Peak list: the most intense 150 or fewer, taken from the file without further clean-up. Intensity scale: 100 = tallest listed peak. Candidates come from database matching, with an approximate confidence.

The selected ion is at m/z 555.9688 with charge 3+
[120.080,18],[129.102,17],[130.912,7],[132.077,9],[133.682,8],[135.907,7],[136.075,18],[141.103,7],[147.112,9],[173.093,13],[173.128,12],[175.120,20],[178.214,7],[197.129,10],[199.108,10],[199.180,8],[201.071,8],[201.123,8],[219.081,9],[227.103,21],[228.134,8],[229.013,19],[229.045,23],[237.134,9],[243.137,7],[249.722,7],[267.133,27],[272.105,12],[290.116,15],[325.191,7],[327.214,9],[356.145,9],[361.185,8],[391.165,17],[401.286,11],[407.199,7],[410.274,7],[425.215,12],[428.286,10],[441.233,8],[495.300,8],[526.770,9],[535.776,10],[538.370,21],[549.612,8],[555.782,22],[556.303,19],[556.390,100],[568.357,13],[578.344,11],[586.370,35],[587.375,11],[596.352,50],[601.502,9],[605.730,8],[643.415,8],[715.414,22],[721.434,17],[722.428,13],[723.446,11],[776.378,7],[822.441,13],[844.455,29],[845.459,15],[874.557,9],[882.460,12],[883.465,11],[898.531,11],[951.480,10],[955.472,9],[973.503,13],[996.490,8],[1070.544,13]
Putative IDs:
* GLRPATPEEEGQIIR (very high)
Chemical formula: C71H120N22O24
Precursor mass error: -0.0 ppm
Share of listed intensity explained: 31%
Bonds covered: 9 of 14
Organism: Homo sapiens
Observed mass: 1664.885 Da
Termini: one end was not made by the enzyme
Residues whose order the peaks leave open: G1-R3, P4-A5, G11-Q12
Identified fragments: y(1) (175.120) | b(3) (327.214) | PEE internal (356.145) | y(3) (401.286) | b(5) (495.300) | y(9)-H2O++ (526.770) | y(9)++ (535.776) | a(6) (568.357) | b(6)-H2O (578.344) | y(5) (586.370) | y(5) M+1 (587.375) | b(6) (596.352) | y(6) (715.414) | b(8) (822.441) | y(7) (844.455) | y(7) M+1 (845.459) | b(9) (951.480) | y(8)-H2O (955.472) | y(8) (973.503) | y(9) (1070.544)

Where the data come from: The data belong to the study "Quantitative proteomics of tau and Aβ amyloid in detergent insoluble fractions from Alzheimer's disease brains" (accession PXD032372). The sample under study is from Homo sapiens. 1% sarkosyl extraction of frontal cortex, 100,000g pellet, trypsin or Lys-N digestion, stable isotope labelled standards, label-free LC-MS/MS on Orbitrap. Sample details: material: frontal cortex; clinical group: Alzheimer's disease. The proteins were cleaved with trypsin. MS instrument: Orbitrap Eclipse | fragmentation: HCD.